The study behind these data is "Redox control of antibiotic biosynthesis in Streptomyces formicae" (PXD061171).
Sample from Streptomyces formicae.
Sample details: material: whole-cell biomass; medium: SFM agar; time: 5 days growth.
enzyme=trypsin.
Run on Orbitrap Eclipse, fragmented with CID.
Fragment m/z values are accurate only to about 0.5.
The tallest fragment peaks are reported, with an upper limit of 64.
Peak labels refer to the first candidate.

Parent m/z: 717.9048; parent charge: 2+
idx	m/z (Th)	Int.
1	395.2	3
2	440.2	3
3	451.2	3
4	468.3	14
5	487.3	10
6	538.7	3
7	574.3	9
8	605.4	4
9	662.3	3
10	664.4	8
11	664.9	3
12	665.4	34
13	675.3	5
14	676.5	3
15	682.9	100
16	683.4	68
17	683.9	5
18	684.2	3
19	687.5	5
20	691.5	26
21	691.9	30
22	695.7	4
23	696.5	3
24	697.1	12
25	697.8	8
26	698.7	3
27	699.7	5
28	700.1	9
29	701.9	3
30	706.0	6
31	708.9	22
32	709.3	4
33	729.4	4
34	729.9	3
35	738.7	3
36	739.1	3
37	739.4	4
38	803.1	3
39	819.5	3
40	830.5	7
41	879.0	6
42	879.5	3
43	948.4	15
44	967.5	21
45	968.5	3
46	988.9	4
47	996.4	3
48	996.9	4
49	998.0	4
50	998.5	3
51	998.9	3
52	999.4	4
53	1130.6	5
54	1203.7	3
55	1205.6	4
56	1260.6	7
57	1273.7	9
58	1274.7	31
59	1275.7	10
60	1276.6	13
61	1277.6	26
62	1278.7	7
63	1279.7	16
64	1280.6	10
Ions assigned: 487.3 = y4; 729.4 = y6; 830.5 = y7; 967.5 = y8; 468.3 = b1; 605.4 = b2; 819.5 = b4; 948.4 = b5; 574.3 = b7 2+; 1260.6 = b8; 1130.6 = b7-NH3; 708.9 = precursor-H2O 2+; 968.5 = y8 isotope
Putative peptide: (+304.21)-YHTIEQALR (99%)
Chemical formula: C58[13C]7H104N16[15N]2O18
Monoisotopic mass: 1433.7952 Da
Mass error: -0.1 ppm
Intensity explained: 19%
Backbone bonds with an ion: 7 of 8
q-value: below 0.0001
From protein: Putative transcriptional regulator of N-Acetylglucosamine utilization, GntR family (KY5_0695c, A0A291Q2G1)
Stretches of unproven order: Q6-A7